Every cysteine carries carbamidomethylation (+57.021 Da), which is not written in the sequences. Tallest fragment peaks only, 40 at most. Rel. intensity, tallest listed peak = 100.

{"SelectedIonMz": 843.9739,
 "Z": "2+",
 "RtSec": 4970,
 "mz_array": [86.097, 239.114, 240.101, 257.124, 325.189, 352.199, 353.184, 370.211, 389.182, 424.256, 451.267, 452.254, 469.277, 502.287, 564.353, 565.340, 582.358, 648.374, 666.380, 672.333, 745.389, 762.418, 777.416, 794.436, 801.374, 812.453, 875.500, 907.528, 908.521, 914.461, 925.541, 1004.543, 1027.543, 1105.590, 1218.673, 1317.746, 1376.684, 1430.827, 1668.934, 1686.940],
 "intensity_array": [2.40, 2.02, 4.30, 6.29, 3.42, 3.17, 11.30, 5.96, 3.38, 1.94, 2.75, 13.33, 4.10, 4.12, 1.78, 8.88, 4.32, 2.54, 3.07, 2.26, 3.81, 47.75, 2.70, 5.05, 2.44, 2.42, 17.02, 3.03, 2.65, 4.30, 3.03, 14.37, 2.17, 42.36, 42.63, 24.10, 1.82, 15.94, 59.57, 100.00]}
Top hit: QQIVITELPYQLNK (very high, 99%)
Precursor mass error: -1.2 ppm; Explained intensity: 82%; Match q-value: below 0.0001; From protein: DNA gyrase subunit A (gyrA, A0A423L5S0); Residues: 258-271; Species: Pseudomonas fluorescens; Observed mass: 1685.933 Da; Order not shown by the fragments: P9-K14
Identified fragments:
| m/z | ion |
|---|---|
| 1686.940 | precursor+ |
| 762.418 | y6+ |
| 1218.673 | y10+ |
| 1105.590 | y9+ |
| 1317.746 | y11+ |
| 875.500 | y7+ |
| 1430.827 | y12+ |
| 1004.543 | y8+ |
| 452.254 | b4-NH3+ |
| 353.184 | b3-NH3+ |
| 565.340 | b5-NH3+ |
| 257.124 | b2+ |
| 370.211 | b3+ |
| 794.436 | b7-H2O+ |
| 582.358 | b5+ |
| 240.101 | b2-NH3+ |
| 469.277 | b4+ |
| 745.389 | y6-NH3+ |
| 389.182 | internal-PYQ |
| 352.199 | b3-H2O+ |
| 666.380 | b6-NH3+ |
| 925.541 | b8+ |
| 907.528 | b8-H2O+ |
| 451.267 | b4-H2O+ |
| 908.521 | b8-NH3+ |
| 812.453 | b7+ |
| 86.097 | Imm-L/I |
| 239.114 | b2-H2O+ |
| 564.353 | b5-H2O+ |

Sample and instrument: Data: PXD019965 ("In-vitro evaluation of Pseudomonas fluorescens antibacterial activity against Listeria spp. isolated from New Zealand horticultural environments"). The sample originates from Pseudomonas fluorescens. Protein cleavage by trypsin. Instrument for these spectra: TripleTOF 6600.